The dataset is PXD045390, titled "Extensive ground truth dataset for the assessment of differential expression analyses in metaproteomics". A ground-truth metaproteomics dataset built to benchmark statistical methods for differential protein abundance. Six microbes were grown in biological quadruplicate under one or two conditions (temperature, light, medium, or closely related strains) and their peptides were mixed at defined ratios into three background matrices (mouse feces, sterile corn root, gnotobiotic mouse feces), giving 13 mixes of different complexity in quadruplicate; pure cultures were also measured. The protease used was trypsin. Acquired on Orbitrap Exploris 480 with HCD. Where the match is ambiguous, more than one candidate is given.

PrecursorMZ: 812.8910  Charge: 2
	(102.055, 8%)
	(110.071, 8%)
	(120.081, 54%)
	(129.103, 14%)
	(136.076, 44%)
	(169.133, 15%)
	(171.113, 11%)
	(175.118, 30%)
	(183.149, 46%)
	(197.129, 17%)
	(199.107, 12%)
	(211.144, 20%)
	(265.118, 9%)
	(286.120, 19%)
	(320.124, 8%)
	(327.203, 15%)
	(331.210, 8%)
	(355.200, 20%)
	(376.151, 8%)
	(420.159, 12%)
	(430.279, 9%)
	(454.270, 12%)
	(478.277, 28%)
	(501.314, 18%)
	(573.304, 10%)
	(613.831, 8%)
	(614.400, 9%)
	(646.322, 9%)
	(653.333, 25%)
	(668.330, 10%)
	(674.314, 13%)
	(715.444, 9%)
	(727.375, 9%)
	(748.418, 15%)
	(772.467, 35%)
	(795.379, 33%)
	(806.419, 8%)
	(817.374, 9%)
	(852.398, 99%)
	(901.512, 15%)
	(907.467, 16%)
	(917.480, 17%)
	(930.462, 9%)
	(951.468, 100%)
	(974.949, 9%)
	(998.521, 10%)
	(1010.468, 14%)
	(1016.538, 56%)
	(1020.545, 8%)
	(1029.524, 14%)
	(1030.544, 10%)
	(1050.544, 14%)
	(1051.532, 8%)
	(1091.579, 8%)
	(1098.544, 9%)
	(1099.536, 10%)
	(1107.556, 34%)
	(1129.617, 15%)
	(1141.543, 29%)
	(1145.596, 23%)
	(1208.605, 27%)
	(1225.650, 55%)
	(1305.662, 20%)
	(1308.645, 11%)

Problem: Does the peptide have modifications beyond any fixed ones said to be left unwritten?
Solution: No modifications to list.

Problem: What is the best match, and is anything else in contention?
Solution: GDFPTGVVGPFFNDR
How sure: secure

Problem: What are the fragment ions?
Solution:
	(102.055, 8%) ?
	(110.071, 8%) ?
	(120.081, 54%) immonium F
	(129.103, 14%) ?
	(136.076, 44%) ?
	(169.133, 15%) ?
	(171.113, 11%) ?
	(175.118, 30%) y1+
	(183.149, 46%) ?
	(197.129, 17%) ?
	(199.107, 12%) ?
	(211.144, 20%) ?
	(265.118, 9%) ?
	(286.120, 19%) ?
	(320.124, 8%) b3+
	(327.203, 15%) ?
	(331.210, 8%) ?
	(355.200, 20%) int PTGV
	(376.151, 8%) ?
	(420.159, 12%) ?
	(430.279, 9%) ?
	(454.270, 12%) ?
	(478.277, 28%) ?
	(501.314, 18%) ?
	(573.304, 10%) ?
	(613.831, 8%) ?
	(614.400, 9%) ?
	(646.322, 9%) a7+
	(653.333, 25%) y12++
	(668.330, 10%) ?
	(674.314, 13%) b7+
	(715.444, 9%) ?
	(727.375, 9%) ?
	(748.418, 15%) ?
	(772.467, 35%) ?
	(795.379, 33%) y6+
	(806.419, 8%) ?
	(817.374, 9%) ?
	(852.398, 99%) y7+
	(901.512, 15%) ?
	(907.467, 16%) ?
	(917.480, 17%) ?
	(930.462, 9%) ?
	(951.468, 100%) y8+
	(974.949, 9%) ?
	(998.521, 10%) ?
	(1010.468, 14%) ?
	(1016.538, 56%) ?
	(1020.545, 8%) ?
	(1029.524, 14%) ?
	(1030.544, 10%) ?
	(1050.544, 14%) y9+
	(1051.532, 8%) ?
	(1091.579, 8%) ?
	(1098.544, 9%) ?
	(1099.536, 10%) ?
	(1107.556, 34%) y10+
	(1129.617, 15%) ?
	(1141.543, 29%) ?
	(1145.596, 23%) ?
	(1208.605, 27%) y11+
	(1225.650, 55%) ?
	(1305.662, 20%) y12+
	(1308.645, 11%) ?
Another precursor seems to contribute: LAHGVPVGGELDYLDEGTLAAALR [z=3] - y4+ = 430.28 | b5+ = 478.28 | y5+ = 501.31 | y6+ = 614.40 | y7+ = 715.44 | y8+ = 772.47 | y9+ = 901.51 | b10+ = 917.48 | y10+ = 1016.54 | y11+ = 1129.62 | b12+ = 1145.60